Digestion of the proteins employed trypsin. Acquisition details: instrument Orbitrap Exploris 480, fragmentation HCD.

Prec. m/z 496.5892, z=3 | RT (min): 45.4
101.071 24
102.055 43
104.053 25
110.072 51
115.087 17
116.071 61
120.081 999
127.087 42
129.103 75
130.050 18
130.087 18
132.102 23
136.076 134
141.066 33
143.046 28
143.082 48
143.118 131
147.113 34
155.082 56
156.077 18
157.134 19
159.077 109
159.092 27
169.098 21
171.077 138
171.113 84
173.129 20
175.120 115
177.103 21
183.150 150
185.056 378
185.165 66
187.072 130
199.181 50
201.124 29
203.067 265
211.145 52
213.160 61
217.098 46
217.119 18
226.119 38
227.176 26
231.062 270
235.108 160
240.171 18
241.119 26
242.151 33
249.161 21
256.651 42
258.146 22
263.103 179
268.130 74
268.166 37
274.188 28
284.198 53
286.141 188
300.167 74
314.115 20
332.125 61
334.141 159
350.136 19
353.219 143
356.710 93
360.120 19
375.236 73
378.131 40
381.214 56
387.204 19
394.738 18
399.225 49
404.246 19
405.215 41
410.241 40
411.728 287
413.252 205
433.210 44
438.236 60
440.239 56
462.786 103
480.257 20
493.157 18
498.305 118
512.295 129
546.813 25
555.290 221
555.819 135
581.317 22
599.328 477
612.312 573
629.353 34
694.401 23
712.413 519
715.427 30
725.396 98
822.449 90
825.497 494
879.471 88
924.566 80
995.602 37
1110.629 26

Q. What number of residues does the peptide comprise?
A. Residues: 13.

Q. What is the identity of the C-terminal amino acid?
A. That is arginine (R).

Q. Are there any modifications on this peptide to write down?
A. Yes, this peptide carries deamidation on N4.

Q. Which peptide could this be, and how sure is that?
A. DDFN[+0.9840]AVLLSHTVR 99%

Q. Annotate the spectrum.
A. 120.081 is immonium F | 712.413 is y6 | 825.497 is y7 | 599.328 is y5 | 231.062 is b2 | 203.067 is a2 | 413.252 is y7 2+ | 286.141 is int. N[+0.9840]AV | 263.103 is int. DF | 235.108 is int. DF-CO | 334.141 is int. FN[+0.9840]A | 555.819 is y10 2+ | 143.118 is int. AV-CO | 187.072 is int. N[+0.9840]A | 512.295 is y4 | 498.305 is y9 2+ | 175.120 is y1 | 159.077 is int. N[+0.9840]A-CO | 462.786 is y8 2+ | 356.710 is y6 2+ | 171.113 is int. AV | 924.566 is y8 | 300.167 is y5 2+ | 375.236 is y3 | 185.165 is int. VL-CO | 213.160 is int. VL | 284.198 is int. AVL | 110.072 is immonium H | 199.181 is int. LL-CO | 399.225 is int. N[+0.9840]AVL | 433.210 is int. FN[+0.9840]AV | 256.651 is y4 2+ | 378.131 is b3 | 995.602 is y9 | 629.353 is y11 2+ | 201.124 is int. LS | 274.188 is y2 | 227.176 is int. LL | 1110.629 is y10 | 546.813 is y10-H2O 2+ | 694.401 is y6-H2O | 581.317 is y5-H2O | 173.129 is int. LS-CO | 360.120 is b3-H2O | 404.246 is y7-H2O 2+ | 350.136 is a3 | 493.157 is b4

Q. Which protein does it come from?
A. Secreted phosphoprotein 1 (SPP1, A0A8C8WTJ2, Panthera leo), residues 185 to 197 (shared; other genes: 2).